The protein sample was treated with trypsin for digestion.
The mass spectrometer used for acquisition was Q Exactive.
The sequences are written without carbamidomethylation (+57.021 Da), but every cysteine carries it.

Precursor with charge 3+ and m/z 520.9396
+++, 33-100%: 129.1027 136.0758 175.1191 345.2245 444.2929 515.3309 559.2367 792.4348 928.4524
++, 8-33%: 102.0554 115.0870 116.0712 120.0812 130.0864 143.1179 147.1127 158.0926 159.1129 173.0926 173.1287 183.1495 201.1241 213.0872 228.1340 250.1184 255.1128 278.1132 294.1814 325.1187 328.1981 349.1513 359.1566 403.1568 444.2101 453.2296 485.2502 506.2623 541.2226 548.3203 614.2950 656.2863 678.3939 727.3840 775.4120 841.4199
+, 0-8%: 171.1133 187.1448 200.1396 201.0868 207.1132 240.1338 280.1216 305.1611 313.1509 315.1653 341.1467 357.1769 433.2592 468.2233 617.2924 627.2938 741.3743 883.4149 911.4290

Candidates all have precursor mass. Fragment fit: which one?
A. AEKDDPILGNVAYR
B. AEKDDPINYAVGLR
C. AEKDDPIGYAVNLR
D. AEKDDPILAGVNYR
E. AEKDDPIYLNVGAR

Choice B, AEKDDPINYAVGLR. Number of matched b and y ions: 7 for A, 12 for B, 7 for C, 7 for D and 7 for E.

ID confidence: secure, 99%
Fragment assignments:
E immonium 102.0554
Y immonium 136.0758
int(AV-CO) 143.1179
y1-NH3 158.0926
int(AV) 171.1133
a2 173.0926
y1 175.1191
int(IN-CO) 200.1396
b2 201.0868
int(DP) 213.0872
int(IN) 228.1340
int(NY-CO) 250.1184
int(NY) 278.1132
b5^2+ 280.1216
y3-NH3 328.1981
y3 345.2245
int(NYA) 349.1513
int(KDD) 359.1566
b4 444.2101
y4 444.2929
y5 515.3309
b5-H2O 541.2226
b5 559.2367
b6 656.2863
y6 678.3939
y7-NH3 775.4120
y7 792.4348
b8 883.4149
Apparently also in the isolation window: ISNLEYFR [z=2] - b2 201.1241, b3 315.1653, y3 485.2502, y4 614.2950, y6 841.4199, y7 928.4524